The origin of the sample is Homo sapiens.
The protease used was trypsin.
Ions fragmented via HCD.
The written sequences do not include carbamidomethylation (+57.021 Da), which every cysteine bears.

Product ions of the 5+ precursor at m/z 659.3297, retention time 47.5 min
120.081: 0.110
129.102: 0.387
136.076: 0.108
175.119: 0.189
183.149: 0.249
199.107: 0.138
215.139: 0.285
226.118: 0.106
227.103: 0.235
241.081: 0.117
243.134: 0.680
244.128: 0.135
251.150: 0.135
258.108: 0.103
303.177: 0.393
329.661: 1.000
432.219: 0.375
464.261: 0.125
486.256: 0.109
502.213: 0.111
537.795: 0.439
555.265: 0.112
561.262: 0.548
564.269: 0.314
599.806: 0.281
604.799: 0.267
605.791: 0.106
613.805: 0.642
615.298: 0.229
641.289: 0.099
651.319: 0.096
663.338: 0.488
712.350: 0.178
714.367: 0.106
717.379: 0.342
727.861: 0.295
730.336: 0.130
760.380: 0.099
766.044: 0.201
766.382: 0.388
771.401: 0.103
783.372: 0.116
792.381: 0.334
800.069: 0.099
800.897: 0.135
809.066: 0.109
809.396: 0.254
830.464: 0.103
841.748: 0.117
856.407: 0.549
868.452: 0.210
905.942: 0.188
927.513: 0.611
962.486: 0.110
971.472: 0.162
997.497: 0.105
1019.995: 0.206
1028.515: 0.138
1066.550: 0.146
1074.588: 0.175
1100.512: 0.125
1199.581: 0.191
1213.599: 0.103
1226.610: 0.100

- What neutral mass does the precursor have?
  Result 3291.612 Da; calc: (m/z − 1.00728) × 5.

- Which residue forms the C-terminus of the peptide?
  Arginine, i.e. R.

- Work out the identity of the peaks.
  y1 175.119 | int PT 199.107 | int EP 227.103 | int DK 244.128 | int EQ 258.108 | y2 303.177 | y5(2+) 329.661 | y3 432.219 | int LDKE 486.256 | int DKEE 502.213 | b11-18(2+) 555.265 | y4 561.262 | b11(2+) 564.269 | b12-18(2+) 604.799 | b12(2+) 613.805 | y5-17 641.289 | b13(2+) 663.338 | b14(2+) 727.861 | b7 730.336 | b21(3+) 766.044 | b21(3+)+i 766.382 | y6 771.401 | b15-18(2+) 783.372 | b15(2+) 792.381 | b22(3+) 809.066 | b22(3+)+i 809.396 | b16(2+) 856.407 | y7 868.452 | b17(2+) 905.942 | b18(2+) 962.486 | y8 997.497 | b19(2+) 1019.995 | b12 1226.610

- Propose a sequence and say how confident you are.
  DGGDKKEPTQAVVEEQVLDKEEPLPEEQR
Assignment confidence: 0.99